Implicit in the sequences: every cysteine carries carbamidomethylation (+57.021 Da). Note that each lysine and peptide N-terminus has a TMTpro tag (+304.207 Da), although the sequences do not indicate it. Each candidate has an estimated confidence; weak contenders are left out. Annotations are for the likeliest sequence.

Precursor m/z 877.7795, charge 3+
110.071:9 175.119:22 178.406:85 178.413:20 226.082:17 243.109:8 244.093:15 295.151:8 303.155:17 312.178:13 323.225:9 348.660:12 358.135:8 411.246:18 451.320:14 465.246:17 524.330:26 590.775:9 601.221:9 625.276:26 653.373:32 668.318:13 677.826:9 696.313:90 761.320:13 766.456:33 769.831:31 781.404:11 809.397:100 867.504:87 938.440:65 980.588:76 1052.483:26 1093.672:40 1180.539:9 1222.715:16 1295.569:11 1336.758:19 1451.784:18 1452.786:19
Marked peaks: y(1) 175.119 | y(2) 312.178 | y(3) 411.246 | y(4) 524.330 | y(5) 653.373 | y(6) 766.456 | y(7) 867.504 | y(8) 980.588 | y(9) 1093.672 | y(10) 1222.715 | y(11) 1336.758 | y(12) 1451.784 | b(1) 465.246 | b(2) 625.276 | b(3) 696.313 | b(4) 809.397 | b(5) 938.440 | b(6) 1052.483 | b(7) 1180.539 | b(8) 1295.569 | y(2)-NH3 295.151 | a(3) 668.318 | a(4) 781.404 | EN-H2O internal 226.082 | NQ internal 243.109 | EN internal 244.093 | NQD internal 358.135 | imm. H 110.071 | y(12) M+1 1452.786
Leading candidate: CCAIENQDNELLTLEIVHR, probability 99%
Modifications: only the fixed ones | Formula: C104[13C]7H184N30[15N]2O37S2 | Precursor error: +1.9 ppm | Share of listed intensity explained: 79% | Cleavages seen: 18 of 18 | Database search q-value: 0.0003 | From protein: AP-1 complex subunit sigma-3 (AP1S3, Q96PC3) | Taxon: Homo sapiens | Neutral mass: 2630.317 Da | Stretches of unproven order: none

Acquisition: Source species: Homo sapiens. Recorded for this sample: strain: HCT116; material: cell lysate; extract: soluble fraction after 48-58 °C heat gradient; multiplexed treatments: water control, O-acetyl-ADP-ribose, ADP-ribose, nicotinamide, NAD, AMP (1 mM each). Proteolysis was carried out with trypsin. Data were collected with HCD fragmentation on Orbitrap Fusion Lumos.